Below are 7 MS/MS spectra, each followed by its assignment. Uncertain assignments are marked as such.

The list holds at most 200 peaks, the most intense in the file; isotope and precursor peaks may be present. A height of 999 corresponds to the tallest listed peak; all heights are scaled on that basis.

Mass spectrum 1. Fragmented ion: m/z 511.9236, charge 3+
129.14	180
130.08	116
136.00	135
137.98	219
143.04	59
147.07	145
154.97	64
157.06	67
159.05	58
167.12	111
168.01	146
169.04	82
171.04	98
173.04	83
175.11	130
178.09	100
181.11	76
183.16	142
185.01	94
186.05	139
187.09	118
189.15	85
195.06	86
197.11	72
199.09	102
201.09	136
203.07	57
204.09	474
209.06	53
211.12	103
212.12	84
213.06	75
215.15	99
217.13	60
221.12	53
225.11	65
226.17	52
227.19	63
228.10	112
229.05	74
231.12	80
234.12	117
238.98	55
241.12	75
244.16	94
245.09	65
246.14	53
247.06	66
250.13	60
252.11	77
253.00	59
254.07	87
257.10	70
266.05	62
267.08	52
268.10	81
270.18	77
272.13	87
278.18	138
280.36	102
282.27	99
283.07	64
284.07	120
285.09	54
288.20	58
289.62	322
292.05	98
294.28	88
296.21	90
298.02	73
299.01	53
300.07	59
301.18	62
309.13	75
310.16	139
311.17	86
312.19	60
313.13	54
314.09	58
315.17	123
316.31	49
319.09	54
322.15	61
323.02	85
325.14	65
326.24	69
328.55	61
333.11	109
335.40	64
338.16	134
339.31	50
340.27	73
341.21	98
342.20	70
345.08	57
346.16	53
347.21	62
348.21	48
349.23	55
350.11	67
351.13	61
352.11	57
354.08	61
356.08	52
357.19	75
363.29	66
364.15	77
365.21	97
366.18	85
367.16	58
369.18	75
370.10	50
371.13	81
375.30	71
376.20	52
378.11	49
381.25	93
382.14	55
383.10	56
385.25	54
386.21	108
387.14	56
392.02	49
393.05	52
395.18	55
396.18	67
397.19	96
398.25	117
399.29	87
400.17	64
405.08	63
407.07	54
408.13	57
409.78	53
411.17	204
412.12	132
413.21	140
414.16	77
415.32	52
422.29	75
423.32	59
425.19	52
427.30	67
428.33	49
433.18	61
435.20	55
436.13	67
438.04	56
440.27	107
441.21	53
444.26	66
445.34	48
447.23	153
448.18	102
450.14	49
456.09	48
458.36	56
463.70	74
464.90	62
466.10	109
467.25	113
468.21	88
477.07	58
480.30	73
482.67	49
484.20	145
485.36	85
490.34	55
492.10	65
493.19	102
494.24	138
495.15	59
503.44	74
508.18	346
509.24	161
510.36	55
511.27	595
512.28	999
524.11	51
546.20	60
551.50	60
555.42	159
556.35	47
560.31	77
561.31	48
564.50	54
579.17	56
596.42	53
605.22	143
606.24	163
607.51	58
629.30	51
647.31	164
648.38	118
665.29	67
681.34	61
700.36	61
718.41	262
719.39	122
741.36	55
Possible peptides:
1. TET(+79.97)PPPLASLNVSK [0.85]
2. T(+79.97)ETPPPLASLNVSK [0.10]
Intensity explained: 12%
Explained peaks (top candidate): 129.14 (y1-H2O), 147.07 (y1), 231.12 (b2), 234.12 (y2), 333.11 (y3), 411.17 (b4-H3PO4), 447.23 (y4), 508.18 (b5-H3PO4), 560.31 (y5), 605.22 (b6-H3PO4), 606.24 (b5), 647.31 (y6), 718.41 (y7), 719.39 (y7 iso1)

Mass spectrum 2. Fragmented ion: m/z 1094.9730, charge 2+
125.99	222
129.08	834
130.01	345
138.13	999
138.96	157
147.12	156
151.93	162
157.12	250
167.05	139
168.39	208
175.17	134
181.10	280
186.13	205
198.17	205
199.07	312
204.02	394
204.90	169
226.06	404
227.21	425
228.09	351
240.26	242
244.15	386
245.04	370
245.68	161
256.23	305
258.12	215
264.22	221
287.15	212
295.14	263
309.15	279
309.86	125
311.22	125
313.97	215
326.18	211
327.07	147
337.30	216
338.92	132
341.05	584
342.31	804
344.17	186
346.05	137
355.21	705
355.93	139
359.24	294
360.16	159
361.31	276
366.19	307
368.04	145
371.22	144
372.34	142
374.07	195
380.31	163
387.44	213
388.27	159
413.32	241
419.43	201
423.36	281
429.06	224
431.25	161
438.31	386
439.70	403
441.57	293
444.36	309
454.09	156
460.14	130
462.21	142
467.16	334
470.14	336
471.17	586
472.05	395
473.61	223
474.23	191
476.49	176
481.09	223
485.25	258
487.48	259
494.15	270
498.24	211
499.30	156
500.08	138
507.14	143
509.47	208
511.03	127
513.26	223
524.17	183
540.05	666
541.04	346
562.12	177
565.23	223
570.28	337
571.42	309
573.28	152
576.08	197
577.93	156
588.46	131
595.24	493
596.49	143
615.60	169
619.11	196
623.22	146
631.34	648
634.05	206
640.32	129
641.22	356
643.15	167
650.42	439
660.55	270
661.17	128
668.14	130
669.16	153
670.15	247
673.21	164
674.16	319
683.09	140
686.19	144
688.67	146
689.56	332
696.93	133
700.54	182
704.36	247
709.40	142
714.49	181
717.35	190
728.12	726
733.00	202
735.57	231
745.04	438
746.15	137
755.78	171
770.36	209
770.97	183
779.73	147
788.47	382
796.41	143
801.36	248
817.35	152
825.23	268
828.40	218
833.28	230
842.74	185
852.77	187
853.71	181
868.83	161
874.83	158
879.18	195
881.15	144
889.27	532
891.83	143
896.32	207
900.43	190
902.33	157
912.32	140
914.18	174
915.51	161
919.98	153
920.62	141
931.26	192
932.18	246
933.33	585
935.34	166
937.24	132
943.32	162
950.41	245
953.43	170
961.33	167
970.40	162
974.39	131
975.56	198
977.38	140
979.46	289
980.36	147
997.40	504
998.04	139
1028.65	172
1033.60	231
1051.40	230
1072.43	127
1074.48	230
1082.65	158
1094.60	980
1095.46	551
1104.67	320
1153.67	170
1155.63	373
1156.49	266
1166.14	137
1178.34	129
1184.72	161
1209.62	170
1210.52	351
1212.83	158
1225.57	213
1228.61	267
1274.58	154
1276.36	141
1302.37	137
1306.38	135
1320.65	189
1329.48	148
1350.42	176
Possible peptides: unidentified

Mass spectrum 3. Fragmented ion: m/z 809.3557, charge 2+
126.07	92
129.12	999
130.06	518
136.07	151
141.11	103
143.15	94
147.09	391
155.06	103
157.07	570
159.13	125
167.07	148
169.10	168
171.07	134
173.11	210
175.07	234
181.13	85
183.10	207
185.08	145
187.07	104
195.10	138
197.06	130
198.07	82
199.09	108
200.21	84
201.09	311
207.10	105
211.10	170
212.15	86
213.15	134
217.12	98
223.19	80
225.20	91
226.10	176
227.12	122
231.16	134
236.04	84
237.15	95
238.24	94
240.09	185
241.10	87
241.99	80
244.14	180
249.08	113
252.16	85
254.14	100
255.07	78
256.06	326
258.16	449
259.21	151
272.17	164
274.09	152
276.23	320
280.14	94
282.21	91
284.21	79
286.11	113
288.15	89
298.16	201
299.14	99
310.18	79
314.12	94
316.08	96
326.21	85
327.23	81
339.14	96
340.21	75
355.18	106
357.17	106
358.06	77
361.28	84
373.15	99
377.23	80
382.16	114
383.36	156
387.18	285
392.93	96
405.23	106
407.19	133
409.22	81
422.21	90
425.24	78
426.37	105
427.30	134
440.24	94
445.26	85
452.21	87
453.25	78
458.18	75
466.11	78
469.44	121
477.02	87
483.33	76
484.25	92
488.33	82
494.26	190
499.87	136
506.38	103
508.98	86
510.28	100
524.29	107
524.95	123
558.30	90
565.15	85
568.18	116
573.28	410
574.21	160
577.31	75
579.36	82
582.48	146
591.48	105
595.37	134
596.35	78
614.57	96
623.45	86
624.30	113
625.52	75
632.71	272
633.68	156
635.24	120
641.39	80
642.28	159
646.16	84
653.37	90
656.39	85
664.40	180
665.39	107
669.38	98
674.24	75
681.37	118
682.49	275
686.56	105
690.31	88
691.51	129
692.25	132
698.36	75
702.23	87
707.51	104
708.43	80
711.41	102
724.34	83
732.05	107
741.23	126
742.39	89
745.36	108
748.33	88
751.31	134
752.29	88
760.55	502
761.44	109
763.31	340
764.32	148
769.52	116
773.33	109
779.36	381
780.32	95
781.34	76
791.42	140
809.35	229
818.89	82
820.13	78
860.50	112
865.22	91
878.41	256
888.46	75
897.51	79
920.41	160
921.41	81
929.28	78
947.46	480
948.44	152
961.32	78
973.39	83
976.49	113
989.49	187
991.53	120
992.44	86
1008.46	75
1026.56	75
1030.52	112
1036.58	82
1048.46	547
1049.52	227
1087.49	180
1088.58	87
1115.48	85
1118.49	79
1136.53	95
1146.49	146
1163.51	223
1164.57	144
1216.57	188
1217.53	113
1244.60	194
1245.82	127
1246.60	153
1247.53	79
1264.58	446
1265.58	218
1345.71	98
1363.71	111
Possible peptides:
1. READTRSS(+79.97)PFDTR [0.60]
2. READTRS(+79.97)SPFDTR [0.30]
3. READT(+79.97)RSSPFDTR [0.10]
Explained peaks (top candidate): 129.12 (a1), 157.07 (y1-H2O), 175.07 (y1), 258.16 (a2), 276.23 (y2), 286.11 (b2), 339.14 (b3-H2O), 357.17 (b3), 573.28 (b5), 574.21 (b5 iso1), 635.24 (y5), 711.41 (b6-H2O), 760.55 (prec-H3PO4(2+)), 791.42 (y7-H3PO4), 947.46 (y8-H3PO4), 948.44 (y8-H3PO4 iso1), 1048.46 (y9-H3PO4), 1049.52 (y9-H3PO4 iso1), 1146.49 (y9), 1163.51 (y10-H3PO4), 1164.57 (y10-H3PO4 iso1), 1345.71 (b12-H3PO4), 1363.71 (y12-H3PO4)

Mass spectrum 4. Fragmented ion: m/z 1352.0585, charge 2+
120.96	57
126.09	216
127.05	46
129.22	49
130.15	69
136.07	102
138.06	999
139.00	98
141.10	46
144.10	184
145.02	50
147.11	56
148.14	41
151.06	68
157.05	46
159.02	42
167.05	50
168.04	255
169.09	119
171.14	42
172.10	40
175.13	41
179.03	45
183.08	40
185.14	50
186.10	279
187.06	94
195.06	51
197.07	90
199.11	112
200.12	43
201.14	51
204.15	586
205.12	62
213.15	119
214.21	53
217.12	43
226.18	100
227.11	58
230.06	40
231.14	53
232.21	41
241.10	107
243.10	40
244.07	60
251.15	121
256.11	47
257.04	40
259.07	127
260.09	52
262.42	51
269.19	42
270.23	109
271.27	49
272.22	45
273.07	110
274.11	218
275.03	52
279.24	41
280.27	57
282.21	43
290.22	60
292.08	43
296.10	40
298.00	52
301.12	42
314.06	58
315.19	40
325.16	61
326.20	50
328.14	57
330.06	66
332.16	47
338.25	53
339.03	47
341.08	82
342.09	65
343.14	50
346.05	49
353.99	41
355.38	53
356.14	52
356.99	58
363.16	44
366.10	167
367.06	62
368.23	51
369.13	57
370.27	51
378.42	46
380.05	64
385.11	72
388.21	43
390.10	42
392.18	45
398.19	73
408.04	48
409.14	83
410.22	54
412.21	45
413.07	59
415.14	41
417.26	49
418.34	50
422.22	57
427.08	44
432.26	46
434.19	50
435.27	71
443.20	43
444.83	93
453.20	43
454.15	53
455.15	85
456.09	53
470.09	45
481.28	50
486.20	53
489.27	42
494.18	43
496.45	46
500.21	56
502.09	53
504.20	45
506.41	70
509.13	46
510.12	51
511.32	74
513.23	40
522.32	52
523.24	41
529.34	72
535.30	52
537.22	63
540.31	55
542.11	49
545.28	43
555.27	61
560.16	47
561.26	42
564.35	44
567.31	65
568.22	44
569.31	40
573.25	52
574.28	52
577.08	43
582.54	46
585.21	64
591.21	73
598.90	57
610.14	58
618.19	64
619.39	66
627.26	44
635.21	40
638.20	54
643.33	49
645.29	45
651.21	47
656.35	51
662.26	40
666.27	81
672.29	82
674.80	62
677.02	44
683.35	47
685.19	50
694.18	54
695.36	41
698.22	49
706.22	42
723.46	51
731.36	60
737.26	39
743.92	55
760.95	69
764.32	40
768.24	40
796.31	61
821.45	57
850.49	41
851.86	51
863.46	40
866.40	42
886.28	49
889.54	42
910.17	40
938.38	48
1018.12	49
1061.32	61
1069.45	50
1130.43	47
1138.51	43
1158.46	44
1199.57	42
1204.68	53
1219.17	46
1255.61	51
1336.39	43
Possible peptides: unassigned

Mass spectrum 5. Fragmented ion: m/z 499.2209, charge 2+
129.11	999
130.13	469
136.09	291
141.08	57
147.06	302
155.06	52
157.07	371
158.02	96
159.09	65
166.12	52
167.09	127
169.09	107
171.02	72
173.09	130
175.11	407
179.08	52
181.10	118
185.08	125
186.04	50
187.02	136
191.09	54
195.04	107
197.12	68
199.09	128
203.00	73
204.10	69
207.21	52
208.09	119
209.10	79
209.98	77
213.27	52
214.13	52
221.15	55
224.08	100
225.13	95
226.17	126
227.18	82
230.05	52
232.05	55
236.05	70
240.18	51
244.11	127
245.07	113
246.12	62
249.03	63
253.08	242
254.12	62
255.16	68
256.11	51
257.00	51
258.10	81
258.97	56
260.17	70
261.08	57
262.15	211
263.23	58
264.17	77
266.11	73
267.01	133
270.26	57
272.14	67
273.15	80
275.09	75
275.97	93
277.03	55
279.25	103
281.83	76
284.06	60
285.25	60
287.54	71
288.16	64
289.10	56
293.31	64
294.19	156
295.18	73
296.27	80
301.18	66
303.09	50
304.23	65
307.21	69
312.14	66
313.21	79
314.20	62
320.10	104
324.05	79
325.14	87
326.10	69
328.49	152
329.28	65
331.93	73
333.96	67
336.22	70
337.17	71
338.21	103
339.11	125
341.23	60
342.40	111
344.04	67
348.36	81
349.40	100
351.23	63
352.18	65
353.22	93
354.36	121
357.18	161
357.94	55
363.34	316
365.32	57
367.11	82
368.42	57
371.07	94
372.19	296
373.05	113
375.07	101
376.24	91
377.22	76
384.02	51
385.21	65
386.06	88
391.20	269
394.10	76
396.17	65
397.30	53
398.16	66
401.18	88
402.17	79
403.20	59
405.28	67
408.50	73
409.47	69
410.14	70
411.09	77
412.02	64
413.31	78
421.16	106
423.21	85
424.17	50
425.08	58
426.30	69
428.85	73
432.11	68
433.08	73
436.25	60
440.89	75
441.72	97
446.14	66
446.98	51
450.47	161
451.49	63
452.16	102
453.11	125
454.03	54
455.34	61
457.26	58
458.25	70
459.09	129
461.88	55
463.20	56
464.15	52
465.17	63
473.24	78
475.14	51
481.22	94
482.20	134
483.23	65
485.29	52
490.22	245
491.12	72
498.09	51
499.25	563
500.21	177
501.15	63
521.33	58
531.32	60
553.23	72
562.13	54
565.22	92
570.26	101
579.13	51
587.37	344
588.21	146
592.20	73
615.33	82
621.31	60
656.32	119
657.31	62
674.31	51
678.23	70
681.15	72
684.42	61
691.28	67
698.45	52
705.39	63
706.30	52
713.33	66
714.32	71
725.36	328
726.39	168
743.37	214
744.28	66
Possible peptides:
1. GVSS(+79.97)PVESR [0.90]
2. GVS(+79.97)SPVESR [0.05]
Intensity explained: 21%
Explained peaks (top candidate): 129.11 (a2), 157.07 (b2), 175.11 (y1), 226.17 (b3-H2O), 244.11 (b3), 262.15 (y2), 313.21 (b4-H3PO4), 391.20 (y3), 411.09 (b4), 570.26 (y5-NH3), 587.37 (y5), 588.21 (y5 iso1), 656.32 (y6-H3PO4), 657.31 (y6-H3PO4 iso1), 725.36 (b8-H3PO4), 726.39 (b8-H3PO4 iso1), 743.37 (y7-H3PO4), 744.28 (y7-H3PO4 iso1)

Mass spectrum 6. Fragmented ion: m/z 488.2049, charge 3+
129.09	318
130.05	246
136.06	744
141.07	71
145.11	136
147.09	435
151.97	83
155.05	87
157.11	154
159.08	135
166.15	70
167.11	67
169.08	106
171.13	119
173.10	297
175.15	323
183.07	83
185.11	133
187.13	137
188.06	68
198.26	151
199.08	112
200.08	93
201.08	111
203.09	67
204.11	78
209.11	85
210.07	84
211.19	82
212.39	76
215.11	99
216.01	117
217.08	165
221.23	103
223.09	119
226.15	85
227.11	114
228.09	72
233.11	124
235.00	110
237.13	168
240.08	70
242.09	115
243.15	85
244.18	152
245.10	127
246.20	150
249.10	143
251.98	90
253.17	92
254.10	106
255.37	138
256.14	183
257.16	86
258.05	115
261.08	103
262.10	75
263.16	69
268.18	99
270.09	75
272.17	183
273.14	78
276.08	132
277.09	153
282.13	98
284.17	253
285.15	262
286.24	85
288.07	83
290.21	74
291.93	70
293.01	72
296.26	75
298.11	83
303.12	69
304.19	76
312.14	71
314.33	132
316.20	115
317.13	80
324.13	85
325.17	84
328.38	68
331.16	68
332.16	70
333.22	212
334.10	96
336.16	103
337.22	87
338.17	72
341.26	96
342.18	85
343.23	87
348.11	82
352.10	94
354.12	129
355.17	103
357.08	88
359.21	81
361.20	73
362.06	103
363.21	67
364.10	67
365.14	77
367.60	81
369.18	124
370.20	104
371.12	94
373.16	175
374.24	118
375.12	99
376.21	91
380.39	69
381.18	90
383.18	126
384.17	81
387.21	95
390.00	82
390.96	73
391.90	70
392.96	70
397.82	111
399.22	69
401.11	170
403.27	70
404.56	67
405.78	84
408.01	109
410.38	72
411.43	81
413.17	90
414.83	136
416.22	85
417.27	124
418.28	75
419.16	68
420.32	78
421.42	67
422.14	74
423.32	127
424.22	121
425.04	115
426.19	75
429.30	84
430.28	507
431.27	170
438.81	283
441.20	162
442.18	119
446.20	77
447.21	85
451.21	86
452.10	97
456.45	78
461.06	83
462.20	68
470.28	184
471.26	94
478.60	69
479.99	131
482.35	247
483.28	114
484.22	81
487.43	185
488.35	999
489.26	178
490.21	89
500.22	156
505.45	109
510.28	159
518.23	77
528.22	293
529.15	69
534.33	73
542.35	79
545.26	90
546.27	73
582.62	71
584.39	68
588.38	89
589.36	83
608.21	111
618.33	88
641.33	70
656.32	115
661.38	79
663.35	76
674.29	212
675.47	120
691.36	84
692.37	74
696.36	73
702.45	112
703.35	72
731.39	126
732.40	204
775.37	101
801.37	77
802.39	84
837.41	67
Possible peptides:
1. RQS(+79.97)SSYEDPWK [0.40]
2. RQSS(+79.97)SYEDPWK [0.30]
3. RQSSS(+79.97)YEDPWK [0.25]
Explained peaks (top candidate): 129.09 (a1 or y1-H2O), 136.06 (imm. Y), 147.09 (y1), 159.08 (imm. W), 285.15 (b2), 333.22 (y2), 430.28 (y3), 431.27 (y3 iso1), 482.35 (prec-H2O(3+)), 528.22 (b5-H3PO4 or y4-NH3), 545.26 (y4), 674.29 (y5), 675.47 (y5 iso1), 837.41 (y6)

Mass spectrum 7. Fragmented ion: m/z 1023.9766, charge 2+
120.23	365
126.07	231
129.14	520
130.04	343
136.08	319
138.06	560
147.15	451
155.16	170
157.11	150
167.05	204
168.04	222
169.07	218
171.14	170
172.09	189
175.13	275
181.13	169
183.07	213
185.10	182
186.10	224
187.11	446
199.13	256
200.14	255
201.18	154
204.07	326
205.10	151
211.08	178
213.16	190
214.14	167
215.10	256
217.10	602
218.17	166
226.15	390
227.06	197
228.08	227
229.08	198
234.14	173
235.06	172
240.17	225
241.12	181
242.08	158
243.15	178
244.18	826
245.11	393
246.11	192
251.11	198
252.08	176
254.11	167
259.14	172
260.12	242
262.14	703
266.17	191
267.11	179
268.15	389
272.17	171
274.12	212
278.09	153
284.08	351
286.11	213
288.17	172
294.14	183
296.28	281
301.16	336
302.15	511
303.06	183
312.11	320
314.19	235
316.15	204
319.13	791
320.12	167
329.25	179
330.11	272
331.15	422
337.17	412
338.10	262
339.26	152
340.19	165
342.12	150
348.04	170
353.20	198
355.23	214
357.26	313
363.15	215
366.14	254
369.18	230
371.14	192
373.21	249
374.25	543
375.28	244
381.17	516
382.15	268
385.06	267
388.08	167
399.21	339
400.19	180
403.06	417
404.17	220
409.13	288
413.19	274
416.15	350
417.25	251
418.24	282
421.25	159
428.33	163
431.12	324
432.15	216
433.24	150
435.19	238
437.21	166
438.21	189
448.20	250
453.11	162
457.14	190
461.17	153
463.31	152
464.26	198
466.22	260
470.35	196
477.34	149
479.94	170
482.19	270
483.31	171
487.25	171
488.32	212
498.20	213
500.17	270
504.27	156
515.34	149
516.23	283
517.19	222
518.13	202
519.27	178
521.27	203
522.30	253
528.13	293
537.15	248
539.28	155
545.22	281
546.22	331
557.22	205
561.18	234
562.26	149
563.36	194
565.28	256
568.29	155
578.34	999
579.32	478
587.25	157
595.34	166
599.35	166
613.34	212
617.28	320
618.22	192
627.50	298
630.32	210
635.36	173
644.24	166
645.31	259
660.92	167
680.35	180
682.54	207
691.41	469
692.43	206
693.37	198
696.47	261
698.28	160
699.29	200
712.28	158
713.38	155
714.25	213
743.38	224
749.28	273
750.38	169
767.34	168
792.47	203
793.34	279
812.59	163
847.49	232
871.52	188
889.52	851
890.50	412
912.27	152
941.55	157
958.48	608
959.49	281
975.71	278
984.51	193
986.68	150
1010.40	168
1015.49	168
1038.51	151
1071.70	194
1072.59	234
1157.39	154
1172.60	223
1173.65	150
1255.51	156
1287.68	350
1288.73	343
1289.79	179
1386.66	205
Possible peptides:
1. FNGEDVDTIS(+79.97)PTLGFNIK [0.98]
Intensity explained: 27%
Explained peaks: 129.14 (y1-H2O), 147.15 (y1), 234.14 (a2), 243.15 (y2-NH3), 244.18 (b2-H2O), 260.12 (y2), 262.14 (b2), 301.16 (b3-H2O), 302.15 (b3-NH3), 319.13 (b3), 374.25 (y3), 431.12 (b4-NH3), 448.20 (b4), 504.27 (y4-NH3), 521.27 (y4), 545.22 (b5-H2O), 546.22 (b5-NH3), 578.34 (y5), 579.32 (y5 iso1), 644.24 (b6-H2O), 645.31 (b6-NH3), 691.41 (y6), 692.43 (y6 iso1), 749.28 (a7), 792.47 (y7), 871.52 (y8-H2O), 889.52 (y8), 890.50 (y8 iso1), 958.48 (y9-H3PO4), 959.49 (y9-H3PO4 iso1), 1071.70 (y10-H3PO4), 1172.60 (y11-H3PO4), 1173.65 (y11-H3PO4 iso1), 1255.51 (b11), 1287.68 (y12-H3PO4), 1288.73 (y12-H3PO4 iso1)

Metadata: The sample is from Mus musculus. MS instrument: Orbitrap Fusion Lumos. Expect fragment mass errors of up to 0.5 m/z.